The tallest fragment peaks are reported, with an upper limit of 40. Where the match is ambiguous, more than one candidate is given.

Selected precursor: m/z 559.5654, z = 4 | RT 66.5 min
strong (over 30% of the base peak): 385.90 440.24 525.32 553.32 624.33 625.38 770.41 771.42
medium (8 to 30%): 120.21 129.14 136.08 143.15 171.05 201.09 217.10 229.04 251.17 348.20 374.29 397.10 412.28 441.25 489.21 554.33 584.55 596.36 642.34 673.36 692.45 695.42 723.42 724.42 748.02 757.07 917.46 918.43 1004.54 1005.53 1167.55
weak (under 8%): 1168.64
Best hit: RVLAIAVETDYSFPLADKVK
P(correct): 99%
Modifications: none
Formula: C103H167N25O30
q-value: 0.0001
Measured neutral mass: 2234.232 Da
Ions assigned: 136.08: imm. Y | 229.04: y2-NH3 | 374.29: y3 | 385.90: y7++ | 412.28: a4 | 440.24: b4 | 441.25: b4 13C | 489.21: y4 | 525.32: a5 | 553.32: b5 | 554.33: b5 13C | 584.55: y10++ | 596.36: a6 | 624.33: b6 | 625.38: b6 13C | 673.36: y6 | 692.45: y12++ | 695.42: a7 | 723.42: b7 | 724.42: b7 13C | 748.02: y13-H2O++ | 757.07: y13++ | 770.41: y7 | 771.42: y7 13C | 917.46: y8 | 1004.54: y9 | 1005.53: y9 13C | 1167.55: y10 | 1168.64: y10 13C

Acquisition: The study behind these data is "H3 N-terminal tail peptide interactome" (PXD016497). The specimen is from Xenopus laevis. The sample: material: egg extract; extract: biotinylated H3.3 N-terminal tail peptide pull-down, streptavidin beads. Enzyme used for proteolysis: trypsin. Spectra were recorded on Orbitrap Fusion using HCD fragmentation. Fragment tolerance: 0.5 m/z.